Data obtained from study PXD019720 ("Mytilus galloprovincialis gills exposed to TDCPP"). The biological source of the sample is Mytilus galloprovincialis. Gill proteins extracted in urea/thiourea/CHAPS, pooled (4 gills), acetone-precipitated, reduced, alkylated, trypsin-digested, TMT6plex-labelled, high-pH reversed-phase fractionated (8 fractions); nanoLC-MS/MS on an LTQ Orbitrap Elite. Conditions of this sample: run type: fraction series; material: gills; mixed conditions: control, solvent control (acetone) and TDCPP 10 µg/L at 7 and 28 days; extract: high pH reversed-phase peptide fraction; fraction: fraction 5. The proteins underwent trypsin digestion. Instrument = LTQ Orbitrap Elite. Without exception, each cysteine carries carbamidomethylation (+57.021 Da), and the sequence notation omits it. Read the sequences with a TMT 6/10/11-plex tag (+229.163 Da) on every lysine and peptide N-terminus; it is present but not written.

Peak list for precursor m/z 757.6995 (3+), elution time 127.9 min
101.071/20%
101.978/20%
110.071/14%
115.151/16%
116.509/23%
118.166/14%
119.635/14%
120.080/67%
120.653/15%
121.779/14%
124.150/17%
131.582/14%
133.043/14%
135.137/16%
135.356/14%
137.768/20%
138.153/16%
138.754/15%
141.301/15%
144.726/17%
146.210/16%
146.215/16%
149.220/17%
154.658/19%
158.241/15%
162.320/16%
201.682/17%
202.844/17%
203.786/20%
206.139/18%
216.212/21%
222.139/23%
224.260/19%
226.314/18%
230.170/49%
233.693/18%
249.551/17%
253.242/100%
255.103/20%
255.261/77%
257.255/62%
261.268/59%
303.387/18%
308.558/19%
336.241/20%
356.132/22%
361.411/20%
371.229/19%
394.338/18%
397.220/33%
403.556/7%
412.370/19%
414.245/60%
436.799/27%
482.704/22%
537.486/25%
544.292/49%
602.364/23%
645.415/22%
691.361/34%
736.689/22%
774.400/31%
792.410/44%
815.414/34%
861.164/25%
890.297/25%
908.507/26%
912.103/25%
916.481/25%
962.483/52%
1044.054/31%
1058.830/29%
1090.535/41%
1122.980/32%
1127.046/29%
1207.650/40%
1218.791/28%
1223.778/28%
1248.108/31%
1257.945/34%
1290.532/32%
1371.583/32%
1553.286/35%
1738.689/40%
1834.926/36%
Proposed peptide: ADQFTCTQQFQCIPAAR
How sure: 90%
Other candidates: -
Modified residues: only the fixed ones; Monoisotopic mass: 2270.0775 Da; Backbone bonds with an ion: 7 of 16; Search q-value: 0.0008; Species: Mytilus galloprovincialis; Observed mass: 2270.077 Da
Peak assignments:
mz,ion
101.071,immonium Q
120.080,immonium F
133.043,immonium C(cam)
230.170,tag ion
397.220,y4-NH3
414.245,y4
544.292,b3
691.361,b4
774.400,b5-H2O
792.410,b5
815.414,y7
962.483,y8
1090.535,y9